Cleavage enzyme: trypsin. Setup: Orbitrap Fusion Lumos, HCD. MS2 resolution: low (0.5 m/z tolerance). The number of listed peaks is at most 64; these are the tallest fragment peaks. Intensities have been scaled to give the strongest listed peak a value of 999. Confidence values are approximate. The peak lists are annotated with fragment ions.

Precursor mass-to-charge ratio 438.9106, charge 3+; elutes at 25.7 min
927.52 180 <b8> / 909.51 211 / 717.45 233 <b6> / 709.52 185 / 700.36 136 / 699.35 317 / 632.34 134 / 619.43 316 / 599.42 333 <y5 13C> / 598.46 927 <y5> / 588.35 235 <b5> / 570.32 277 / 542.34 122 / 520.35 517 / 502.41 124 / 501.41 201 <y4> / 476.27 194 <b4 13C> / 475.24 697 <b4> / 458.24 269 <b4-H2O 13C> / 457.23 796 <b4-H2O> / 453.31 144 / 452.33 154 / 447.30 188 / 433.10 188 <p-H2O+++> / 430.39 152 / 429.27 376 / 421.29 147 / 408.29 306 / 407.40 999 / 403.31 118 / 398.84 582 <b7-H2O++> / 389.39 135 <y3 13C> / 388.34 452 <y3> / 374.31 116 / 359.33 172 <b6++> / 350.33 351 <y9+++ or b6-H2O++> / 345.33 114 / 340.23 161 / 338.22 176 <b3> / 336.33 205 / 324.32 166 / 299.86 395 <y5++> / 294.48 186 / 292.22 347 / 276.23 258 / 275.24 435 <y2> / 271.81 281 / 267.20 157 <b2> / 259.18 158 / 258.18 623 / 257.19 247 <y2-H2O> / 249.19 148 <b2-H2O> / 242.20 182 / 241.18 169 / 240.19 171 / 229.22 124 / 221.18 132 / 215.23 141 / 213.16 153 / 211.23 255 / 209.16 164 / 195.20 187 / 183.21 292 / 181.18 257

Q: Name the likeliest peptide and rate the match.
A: EHAHIEPIIQK
Match confidence: near certain, 99%

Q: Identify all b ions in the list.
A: b2, b3, b4, b5, b6 and b8.

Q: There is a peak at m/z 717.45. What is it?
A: The m/z 717.45 peak is b6, meaning the first 6 residues (EHAHIE), charge 1+.

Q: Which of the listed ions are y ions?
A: y2, y3, y4 and y5.

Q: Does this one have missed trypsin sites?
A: The peptide contains none.